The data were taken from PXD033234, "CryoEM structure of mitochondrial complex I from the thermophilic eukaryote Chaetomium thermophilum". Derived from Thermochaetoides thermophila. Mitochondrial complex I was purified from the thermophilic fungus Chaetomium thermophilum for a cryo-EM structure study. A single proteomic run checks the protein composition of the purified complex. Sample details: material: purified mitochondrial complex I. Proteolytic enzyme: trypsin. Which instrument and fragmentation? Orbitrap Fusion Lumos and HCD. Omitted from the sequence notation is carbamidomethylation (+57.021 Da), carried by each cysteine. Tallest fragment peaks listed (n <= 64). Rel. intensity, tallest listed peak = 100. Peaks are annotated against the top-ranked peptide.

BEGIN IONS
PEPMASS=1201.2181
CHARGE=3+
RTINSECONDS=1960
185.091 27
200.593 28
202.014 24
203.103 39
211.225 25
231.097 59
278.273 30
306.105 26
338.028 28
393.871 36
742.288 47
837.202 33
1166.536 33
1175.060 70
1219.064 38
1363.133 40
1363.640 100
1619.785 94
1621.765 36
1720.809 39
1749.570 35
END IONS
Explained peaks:
* 1619.79 = y14
* 1720.81 = y15 +T
* 1175.06 = y21(2+)
* 1363.13 = y25(2+)
* 1621.77 = y30(2+)
* 231.10 = b2 +TE
* 1166.54 = y21-NH3(2+)
* 203.10 = a2
* 185.09 = internal-SP
* 1363.64 = y25(2+) M+1
Putative peptide: TEEDTTTVTSTSPSNTTQTPAYNHTQGFQLSEK
Conf.: 60%